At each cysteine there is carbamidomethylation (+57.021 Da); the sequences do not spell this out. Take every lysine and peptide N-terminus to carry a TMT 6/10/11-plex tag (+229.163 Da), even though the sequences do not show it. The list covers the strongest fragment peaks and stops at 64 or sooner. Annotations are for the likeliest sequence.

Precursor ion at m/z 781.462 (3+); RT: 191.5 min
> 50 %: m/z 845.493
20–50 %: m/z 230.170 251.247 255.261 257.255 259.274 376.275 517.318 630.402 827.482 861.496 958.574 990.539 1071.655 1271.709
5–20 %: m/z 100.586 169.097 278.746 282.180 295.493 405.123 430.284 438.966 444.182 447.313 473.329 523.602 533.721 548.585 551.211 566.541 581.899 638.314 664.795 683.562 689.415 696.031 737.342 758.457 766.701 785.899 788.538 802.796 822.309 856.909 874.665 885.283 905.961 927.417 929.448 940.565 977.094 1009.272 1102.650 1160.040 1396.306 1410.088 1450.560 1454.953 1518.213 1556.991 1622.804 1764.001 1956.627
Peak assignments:
- int PA, 169.097
- whole tag, 230.170
- int IPA, 282.180
- y1, 376.275
- b2, 430.284
- y2, 447.313
- b3, 517.318
- b4, 630.402
- y4, 689.415
- b5, 758.457
- b6-H2O, 827.482
- b6, 845.493
- y6, 861.496
- b7-H2O, 940.565
- b7, 958.574
- y7, 990.539
- b8, 1071.655
- y10, 1271.709
Proposed peptide: ISSIQSIIPALETANQAK 99%
PTMs: only the fixed ones
Formula: C98[13C]8H182N24[15N]2O32
Calculated mass: 2341.3623 Da
Share of listed intensity explained: 51%
Source protein: Chaperonin GroEL (MGAL_10B065034, A0A8B6GSX9)
Protein's organism: Mytilus galloprovincialis
Neutral mass: 2341.364 Da
Order not shown by the fragments: I1-S2, P9-L11, T13-A14, N15-Q16

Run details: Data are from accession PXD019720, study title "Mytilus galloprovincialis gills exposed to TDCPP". The sample was obtained from Mytilus galloprovincialis. Sample conditions: run type: fraction series; material: gills; mixed conditions: control, solvent control (acetone) and TDCPP 10 µg/L at 7 and 28 days; extract: high pH reversed-phase peptide fraction; fraction: fraction 7. The digest was prepared with trypsin. Source instrument: LTQ Orbitrap Elite.